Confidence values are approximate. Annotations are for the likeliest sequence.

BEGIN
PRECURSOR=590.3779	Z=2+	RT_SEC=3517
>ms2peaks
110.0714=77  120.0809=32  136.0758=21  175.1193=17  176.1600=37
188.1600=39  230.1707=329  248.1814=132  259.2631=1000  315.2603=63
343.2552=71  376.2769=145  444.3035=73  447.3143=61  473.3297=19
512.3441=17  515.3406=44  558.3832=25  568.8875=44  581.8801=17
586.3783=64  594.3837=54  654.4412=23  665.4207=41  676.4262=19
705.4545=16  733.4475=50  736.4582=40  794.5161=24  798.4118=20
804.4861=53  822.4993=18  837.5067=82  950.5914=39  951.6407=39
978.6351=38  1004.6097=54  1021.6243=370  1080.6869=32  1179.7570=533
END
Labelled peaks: [(120.0809, "immonium F"), (230.1707, "whole tag"), (315.2603, "a1+"), (343.2552, "b1+"), (376.2769, "y1+"), (444.3035, "b2+"), (447.3143, "y2+"), (515.3406, "b3+"), (558.3832, "a4+"), (586.3783, "b4+"), (594.3837, "y3+"), (665.4207, "y4+"), (705.4545, "a5+"), (733.4475, "b5+"), (736.4582, "y5+"), (804.4861, "b6+"), (837.5067, "y6+"), (1179.7570, "precursor+")]
Proposed peptides: {"(+229.16)-LTAAFAK(+229.16)": "99%"}
Calculated monoisotopic mass: 1178.7429 Da
Error: -1.4 ppm
Explained intensity: 46%
Bonds covered: 6 of 6
From protein: tRNA threonylcarbamoyladenosine biosynthesis protein TsaE (tsaE, O05515)
Location: 20-26
Protein's organism: Bacillus subtilis

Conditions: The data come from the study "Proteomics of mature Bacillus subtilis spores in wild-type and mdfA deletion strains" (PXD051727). The sample comes from Bacillus subtilis PY79. Conditions of this sample: strain: PY79; material: mature spores; extract: high pH reversed-phase peptide fraction; fraction: 7. The protease used was trypsin. Instrument of acquisition: Orbitrap Fusion.